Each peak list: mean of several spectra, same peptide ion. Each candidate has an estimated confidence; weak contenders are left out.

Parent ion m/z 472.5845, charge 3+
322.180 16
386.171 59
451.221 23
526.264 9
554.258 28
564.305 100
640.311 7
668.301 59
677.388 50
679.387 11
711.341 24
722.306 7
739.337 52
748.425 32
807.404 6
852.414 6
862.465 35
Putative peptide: DRNPANALLEFR
How sure: 99%
Not ruled out: -
Theoretical neutral mass: 1414.7317 Da; Explained intensity: 97%; Order not shown by the fragments: D1-N3, P4-A5, F11-R12
Interpreted peaks: 322.18 y2, 386.17 b3, 451.22 y3, 526.26 a5, 554.26 b5, 564.31 y4, 640.31 a6, 668.30 b6, 677.39 y5, 711.34 a7, 722.31 b7-NH3, 739.34 b7, 748.43 y6, 852.41 b8, 862.47 y7

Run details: The sample derives from Zea mays. Fragmentation used: CID.